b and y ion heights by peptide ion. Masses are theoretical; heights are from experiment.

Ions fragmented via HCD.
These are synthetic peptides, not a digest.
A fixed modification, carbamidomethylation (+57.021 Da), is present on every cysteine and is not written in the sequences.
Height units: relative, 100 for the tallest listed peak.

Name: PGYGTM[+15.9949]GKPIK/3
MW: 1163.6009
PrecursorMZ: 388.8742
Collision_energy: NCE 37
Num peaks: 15
147.113 80 y1
155.081 55 b2
260.197 22 y2
318.145 17 b3
345.204 3 y6^2
357.250 100 y3
375.166 16 b4
395.728 3 y7^2
476.214 4 b5
485.345 8 y4
542.366 32 y5
689.401 7 y6
790.449 2 y7
808.366 4 b8
847.471 12 y8

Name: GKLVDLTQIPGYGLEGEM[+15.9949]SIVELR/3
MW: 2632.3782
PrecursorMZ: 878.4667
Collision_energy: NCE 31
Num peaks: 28
175.119 33 y1
186.124 12 b2
288.203 70 y2
299.208 8 b3
398.276 15 b4
417.246 68 y3
432.236 5 y7^2
513.303 20 b5
516.314 85 y4
626.387 23 b6
629.398 28 y5
646.332 8 y11^2
716.430 79 y6
727.435 15 b7
833.411 100 y15^2
855.493 52 b8
863.466 35 y7
968.578 88 b9
992.508 19 y8
1049.530 98 y9
1122.652 7 b11
1178.572 59 y10
1285.715 26 b12
1291.656 8 y11
1342.737 18 b13
1348.678 31 y12
1511.741 6 y13
1665.815 12 y15

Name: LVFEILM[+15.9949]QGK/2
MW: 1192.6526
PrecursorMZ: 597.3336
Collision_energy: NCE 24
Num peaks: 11
147.113 23 y1
204.134 6 y2
213.160 71 b2
332.193 8 y3
479.228 21 y4
489.271 22 b4
491.257 66 y8^2
592.312 58 y5
705.396 36 y6
834.439 33 y7
981.507 100 y8

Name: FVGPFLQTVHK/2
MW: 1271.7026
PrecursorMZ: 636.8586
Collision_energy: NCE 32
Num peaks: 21
147.113 21 y1
247.144 32 b2
284.172 30 y2
304.166 11 b3
363.219 1 y6^2
383.240 8 y3
401.218 1 b4
436.753 6 y7^2
484.288 21 y4
485.279 49 y8^2
513.790 78 y9^2
548.287 1 b5
563.324 8 y10^2
612.346 35 y5
661.371 1 b6
725.430 50 y6
872.499 30 y7
969.552 23 y8
1026.573 100 y9
1125.641 4 y10
1126.604 3 b10

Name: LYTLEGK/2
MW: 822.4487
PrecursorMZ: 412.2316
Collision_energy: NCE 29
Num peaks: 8
147.113 84 y1
204.134 52 y2
277.155 9 b2
333.177 37 y3
446.261 9 y4
547.309 100 y5
677.350 9 b6
710.372 58 y6

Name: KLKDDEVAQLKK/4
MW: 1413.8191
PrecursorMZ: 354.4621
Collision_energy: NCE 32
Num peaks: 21
147.113 100 y1
194.650 4 y3^2
242.186 64 b2
258.679 5 y4^2
275.208 84 y2
294.197 24 y5^2
300.671 7 b5^2
343.185 5 b9^3
343.732 6 y6^2
365.193 4 b6^2
388.292 48 y3
414.727 5 b7^2
485.308 7 b4
516.350 53 y4
523.280 5 y9^2
587.388 84 y5
600.335 5 b5
686.456 13 y6
729.378 20 b6
828.446 10 b7
1045.552 4 y9

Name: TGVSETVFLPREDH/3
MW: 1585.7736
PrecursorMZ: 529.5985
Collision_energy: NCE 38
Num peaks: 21
156.077 83 y1
159.076 82 b2
258.145 15 b3
271.104 8 y2
345.177 6 b4
383.696 10 y6^2
400.146 2 y3
457.230 17 y7^2
474.219 3 b5
506.764 9 y8^2
556.247 5 y4
557.288 9 y9^2
621.809 1 y10^2
653.300 100 y5
665.325 5 y11^2
766.384 41 y6
913.453 87 y7
1012.521 19 y8
1113.569 15 y9
1242.611 1 y10
1329.643 3 y11

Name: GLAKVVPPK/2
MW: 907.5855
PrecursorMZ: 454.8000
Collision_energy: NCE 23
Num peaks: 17
147.113 51 y1
171.113 22 b2
242.150 9 b3
244.166 100 y2
333.221 45 b7^2
334.229 11 y6^2
341.218 96 y3
369.747 32 y7^2
370.245 19 b4
381.747 7 b8^2
440.287 20 y4
469.313 21 b5
539.355 24 y5
568.382 98 b6
665.434 31 b7
667.450 17 y6
738.487 37 y7

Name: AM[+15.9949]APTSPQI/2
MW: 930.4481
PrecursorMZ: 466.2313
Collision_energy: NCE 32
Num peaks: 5
132.102 100 y1
219.080 72 b2
290.117 52 b3
357.213 59 y3
575.249 57 b6